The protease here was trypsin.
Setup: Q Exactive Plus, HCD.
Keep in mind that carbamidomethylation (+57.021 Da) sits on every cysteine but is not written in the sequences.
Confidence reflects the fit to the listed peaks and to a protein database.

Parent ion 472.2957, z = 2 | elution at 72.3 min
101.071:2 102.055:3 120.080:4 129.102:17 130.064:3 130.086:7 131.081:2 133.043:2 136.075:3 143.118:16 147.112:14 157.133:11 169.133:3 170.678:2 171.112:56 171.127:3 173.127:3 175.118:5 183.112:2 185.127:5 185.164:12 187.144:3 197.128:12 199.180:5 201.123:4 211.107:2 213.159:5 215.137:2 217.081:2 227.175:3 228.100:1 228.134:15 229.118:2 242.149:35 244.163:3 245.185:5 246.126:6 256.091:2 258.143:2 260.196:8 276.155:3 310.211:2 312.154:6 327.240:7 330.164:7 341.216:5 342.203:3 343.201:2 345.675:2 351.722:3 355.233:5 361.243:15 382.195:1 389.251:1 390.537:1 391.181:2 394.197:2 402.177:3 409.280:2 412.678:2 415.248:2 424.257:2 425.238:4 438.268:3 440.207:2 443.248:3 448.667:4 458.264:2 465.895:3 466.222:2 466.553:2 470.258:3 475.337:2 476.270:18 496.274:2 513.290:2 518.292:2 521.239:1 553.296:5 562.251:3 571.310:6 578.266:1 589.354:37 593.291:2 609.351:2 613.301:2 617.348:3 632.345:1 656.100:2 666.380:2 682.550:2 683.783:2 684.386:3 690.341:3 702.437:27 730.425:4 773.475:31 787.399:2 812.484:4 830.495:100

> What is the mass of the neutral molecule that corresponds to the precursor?
By the relation M = (m/z − 1.00728) × 2, M is 942.577 Da.

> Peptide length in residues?
Its length is 9 residues.

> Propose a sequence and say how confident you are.
1. LGALLDTIK, 99%

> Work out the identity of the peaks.
- 129.102: y1-H2O
- 130.086: y1-NH3
- 143.118: a2
- 147.112: y1
- 157.133: int AL-CO
- 171.112: b2
- 185.127: int AL
- 187.144: int TI-CO
- 197.128: int TI-H2O
- 199.180: int LL-CO
- 201.123: int LD-CO
- 215.137: int TI
- 217.081: int DT
- 227.175: int LL
- 229.118: int LD
- 242.149: b3
- 260.196: y2
- 312.154: int LDT-H2O
- 327.240: a4
- 330.164: int LDT
- 342.203: int LLD
- 351.722: y6 2+
- 355.233: b4
- 361.243: y3
- 443.248: int LLDT
- 458.264: y4-H2O
- 476.270: y4
- 589.354: y5
- 666.380: b7-H2O
- 684.386: b7
- 702.437: y6
- 773.475: y7
- 812.484: y8-H2O
- 830.495: y8

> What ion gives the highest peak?
The peak at m/z 830.495 is the ion y8, which here means the last 8 residues (GALLDTIK), charge 1+.

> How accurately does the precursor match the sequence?
Taking 472.2948 as the calculated m/z, the error equals +2.0 ppm.

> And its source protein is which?
ACT domain-containing protein (AXG93_3891s1150, A0A176WNZ3), residues 124 to 132 (other genes whose proteins hold it: 1).